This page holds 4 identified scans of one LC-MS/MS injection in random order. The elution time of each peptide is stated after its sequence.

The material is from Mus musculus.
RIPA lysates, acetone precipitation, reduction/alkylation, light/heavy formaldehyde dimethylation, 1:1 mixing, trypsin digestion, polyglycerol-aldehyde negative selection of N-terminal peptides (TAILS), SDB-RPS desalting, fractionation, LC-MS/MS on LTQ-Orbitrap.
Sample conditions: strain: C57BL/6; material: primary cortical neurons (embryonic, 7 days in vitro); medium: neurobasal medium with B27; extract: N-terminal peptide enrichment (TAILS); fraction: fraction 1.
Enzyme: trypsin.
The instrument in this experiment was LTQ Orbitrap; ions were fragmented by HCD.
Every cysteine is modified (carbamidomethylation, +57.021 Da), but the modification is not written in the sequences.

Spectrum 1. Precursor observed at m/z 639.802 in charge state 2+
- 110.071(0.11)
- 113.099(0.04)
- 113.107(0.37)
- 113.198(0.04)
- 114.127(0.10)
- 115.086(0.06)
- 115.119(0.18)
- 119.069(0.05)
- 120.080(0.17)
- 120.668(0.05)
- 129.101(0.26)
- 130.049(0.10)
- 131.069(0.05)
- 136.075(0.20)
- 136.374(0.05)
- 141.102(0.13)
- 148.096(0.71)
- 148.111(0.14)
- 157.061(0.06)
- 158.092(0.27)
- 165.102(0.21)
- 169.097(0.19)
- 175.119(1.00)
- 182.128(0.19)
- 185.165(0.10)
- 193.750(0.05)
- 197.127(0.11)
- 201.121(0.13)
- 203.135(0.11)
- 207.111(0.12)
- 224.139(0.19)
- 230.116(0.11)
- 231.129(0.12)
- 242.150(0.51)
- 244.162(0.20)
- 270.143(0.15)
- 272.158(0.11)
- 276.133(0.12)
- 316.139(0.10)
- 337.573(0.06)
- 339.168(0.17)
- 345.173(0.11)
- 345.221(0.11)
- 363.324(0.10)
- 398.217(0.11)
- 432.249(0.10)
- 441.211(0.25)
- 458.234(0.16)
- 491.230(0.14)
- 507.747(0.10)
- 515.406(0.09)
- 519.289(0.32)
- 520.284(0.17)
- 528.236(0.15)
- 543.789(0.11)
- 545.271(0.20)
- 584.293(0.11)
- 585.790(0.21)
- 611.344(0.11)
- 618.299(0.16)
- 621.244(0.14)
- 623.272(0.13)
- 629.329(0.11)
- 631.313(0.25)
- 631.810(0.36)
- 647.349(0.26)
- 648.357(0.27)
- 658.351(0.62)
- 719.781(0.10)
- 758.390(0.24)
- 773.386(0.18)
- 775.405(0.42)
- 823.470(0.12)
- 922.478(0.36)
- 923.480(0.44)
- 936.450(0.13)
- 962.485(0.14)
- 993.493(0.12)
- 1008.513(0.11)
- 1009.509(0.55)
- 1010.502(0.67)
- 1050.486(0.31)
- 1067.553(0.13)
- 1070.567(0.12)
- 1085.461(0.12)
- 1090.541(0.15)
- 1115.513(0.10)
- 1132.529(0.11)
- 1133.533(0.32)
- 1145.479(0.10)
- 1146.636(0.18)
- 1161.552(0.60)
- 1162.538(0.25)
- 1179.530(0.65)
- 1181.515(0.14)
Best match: (me2)-AENYDISPADR
Reliability: 0.90
Annotated peaks: y1 = 175.12, y4 = 458.23, y5 = 545.27, y6 = 658.35, y7 = 773.39, y8 = 936.45, y9 = 1050.49, y10 = 1179.53, b5 = 621.24, y1-NH3 = 158.09, y4-NH3 = 441.21, y5-NH3 = 528.24, a2 = 201.12, imm(Y) = 136.08
tR = 44.9 min

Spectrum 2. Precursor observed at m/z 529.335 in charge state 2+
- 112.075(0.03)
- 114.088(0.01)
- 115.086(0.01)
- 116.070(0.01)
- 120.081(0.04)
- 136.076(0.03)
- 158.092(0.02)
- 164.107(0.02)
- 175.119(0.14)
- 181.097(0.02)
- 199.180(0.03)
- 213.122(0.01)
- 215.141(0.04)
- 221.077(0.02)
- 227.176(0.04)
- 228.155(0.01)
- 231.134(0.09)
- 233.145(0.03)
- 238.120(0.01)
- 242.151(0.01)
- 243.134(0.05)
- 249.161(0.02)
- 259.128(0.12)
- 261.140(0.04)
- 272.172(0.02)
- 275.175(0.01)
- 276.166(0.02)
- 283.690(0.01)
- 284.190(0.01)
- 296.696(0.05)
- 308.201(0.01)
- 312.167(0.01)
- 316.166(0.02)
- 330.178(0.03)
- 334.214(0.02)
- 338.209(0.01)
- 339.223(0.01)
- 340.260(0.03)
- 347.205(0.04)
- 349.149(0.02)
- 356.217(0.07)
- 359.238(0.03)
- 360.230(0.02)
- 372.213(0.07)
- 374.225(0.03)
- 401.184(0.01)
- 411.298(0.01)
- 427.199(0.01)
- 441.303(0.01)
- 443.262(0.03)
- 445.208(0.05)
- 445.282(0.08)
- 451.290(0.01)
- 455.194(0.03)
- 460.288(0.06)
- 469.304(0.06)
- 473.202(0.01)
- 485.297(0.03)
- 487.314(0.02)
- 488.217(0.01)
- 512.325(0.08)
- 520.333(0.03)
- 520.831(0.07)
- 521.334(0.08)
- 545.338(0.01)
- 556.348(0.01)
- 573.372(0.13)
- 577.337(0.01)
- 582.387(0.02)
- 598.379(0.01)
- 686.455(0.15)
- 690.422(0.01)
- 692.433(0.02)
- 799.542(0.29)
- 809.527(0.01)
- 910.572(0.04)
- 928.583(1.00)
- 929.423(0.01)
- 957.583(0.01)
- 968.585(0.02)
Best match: (me2)-TEIIILATR
Reliability: 0.90
Annotated peaks: y1 = 175.12, y2 = 276.17, y3 = 347.21, y4 = 460.29, y5 = 573.37, y6 = 686.46, y7 = 799.54, y8 = 928.58, b2 = 259.13, b3 = 372.21, b4 = 485.30, b5 = 598.38, y1-NH3 = 158.09, y3-NH3 = 330.18, y4-NH3 = 443.26, y5-NH3 = 556.35, y8-H2O = 910.57, a2 = 231.13, parent-H2O(2+) = 520.33, int(II-CO) = 199.18, int(EI-CO) = 215.14, int(II) = 227.18, int(EI) = 243.13, int(EII-H2O) = 338.21, int(III) = 340.26, int(EII) = 356.22, int(IILA) = 411.30, int(EIII) = 469.30
tR = 82.0 min

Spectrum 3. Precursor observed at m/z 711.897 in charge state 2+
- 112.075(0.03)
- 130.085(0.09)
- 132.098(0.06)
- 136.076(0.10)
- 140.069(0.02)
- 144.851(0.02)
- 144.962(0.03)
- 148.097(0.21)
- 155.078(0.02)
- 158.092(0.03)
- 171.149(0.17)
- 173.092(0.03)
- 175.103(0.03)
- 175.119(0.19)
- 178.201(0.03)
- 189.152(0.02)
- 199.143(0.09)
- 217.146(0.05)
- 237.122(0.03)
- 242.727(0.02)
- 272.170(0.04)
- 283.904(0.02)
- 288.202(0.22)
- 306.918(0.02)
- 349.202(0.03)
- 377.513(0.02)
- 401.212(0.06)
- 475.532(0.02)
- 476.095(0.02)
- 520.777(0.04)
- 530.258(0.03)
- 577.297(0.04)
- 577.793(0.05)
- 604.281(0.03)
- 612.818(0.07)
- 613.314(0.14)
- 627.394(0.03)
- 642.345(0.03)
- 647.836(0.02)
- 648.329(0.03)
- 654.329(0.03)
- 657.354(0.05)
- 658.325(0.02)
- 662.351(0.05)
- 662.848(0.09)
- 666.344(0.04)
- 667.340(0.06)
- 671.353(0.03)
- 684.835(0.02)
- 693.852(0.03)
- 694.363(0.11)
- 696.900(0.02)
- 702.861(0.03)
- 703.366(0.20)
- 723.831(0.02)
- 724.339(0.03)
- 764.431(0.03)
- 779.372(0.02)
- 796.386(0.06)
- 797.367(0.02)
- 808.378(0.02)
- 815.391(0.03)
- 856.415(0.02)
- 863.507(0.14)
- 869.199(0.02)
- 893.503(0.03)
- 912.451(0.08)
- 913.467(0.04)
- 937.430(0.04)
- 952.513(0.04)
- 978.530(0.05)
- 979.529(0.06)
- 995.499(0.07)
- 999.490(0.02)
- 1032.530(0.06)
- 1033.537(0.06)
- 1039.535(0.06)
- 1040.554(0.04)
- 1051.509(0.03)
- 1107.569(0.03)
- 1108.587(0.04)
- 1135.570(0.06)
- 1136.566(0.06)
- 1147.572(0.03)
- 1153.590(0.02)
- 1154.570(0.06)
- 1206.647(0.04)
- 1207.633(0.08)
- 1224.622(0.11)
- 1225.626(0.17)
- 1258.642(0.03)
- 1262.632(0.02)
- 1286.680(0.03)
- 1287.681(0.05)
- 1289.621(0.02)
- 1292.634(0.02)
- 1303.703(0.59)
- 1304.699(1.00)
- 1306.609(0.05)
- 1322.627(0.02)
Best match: (me2+4)-SPVEDVCTAK(me2+4)PR
Reliability: 0.90
Annotated peaks: y1 = 175.12, y2 = 272.17, y6 = 764.43, y7 = 863.51, y8 = 978.53, y9 = 1107.57, y10 = 1206.65, y11 = 1303.70, b2 = 217.15, y1-NH3 = 158.09, y11-NH3 = 1286.68, a2 = 189.15, y11-NH3 13C = 1287.68
tR = 33.4 min

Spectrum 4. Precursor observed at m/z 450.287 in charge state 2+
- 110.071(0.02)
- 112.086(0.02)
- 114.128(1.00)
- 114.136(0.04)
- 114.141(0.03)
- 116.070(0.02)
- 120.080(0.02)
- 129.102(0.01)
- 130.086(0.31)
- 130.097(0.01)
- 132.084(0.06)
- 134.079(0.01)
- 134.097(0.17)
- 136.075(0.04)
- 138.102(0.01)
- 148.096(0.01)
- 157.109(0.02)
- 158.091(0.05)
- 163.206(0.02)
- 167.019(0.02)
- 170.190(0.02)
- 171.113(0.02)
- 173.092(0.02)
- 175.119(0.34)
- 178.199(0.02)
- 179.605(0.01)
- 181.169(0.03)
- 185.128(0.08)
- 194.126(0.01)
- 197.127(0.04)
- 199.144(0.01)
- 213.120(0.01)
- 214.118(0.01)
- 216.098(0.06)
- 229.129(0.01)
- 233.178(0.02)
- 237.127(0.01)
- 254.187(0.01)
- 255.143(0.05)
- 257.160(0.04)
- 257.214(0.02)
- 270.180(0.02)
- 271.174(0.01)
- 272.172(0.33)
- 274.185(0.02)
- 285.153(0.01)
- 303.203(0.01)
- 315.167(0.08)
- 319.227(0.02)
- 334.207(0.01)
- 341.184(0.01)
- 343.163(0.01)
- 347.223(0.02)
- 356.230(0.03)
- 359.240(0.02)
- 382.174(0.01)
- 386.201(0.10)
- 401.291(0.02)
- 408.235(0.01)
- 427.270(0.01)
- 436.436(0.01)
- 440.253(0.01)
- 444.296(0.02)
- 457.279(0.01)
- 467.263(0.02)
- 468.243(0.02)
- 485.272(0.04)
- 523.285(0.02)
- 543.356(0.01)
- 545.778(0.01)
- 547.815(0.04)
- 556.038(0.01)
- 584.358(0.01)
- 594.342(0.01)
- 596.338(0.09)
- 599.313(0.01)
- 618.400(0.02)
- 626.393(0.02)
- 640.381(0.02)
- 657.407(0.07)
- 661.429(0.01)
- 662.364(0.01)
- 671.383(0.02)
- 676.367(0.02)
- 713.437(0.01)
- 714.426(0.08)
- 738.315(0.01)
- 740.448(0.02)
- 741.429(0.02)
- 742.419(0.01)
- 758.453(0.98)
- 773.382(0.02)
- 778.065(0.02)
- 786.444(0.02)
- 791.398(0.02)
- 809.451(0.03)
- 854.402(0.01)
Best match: (me2)-LTNVAVVR
Reliability: 0.90
Annotated peaks: y1 = 175.12, y2 = 274.19, y4 = 444.30, y5 = 543.36, y6 = 657.41, y7 = 758.45, b6 = 626.39, y1-H2O = 157.11, y1-NH3 = 158.09, y2-NH3 = 257.16, y3-NH3 = 356.23, y4-NH3 = 427.27, y6-NH3 = 640.38, y7-H2O = 740.45, y7-NH3 = 741.43, a1 = 114.13, int(VA) = 171.11, int(VV) = 199.14, int(NV) = 214.12, int(TN) = 216.10, int(VAV) = 270.18, int(TNV) = 315.17, int(TNVA) = 386.20, imm(R-NH3) = 112.09
tR = 43.6 min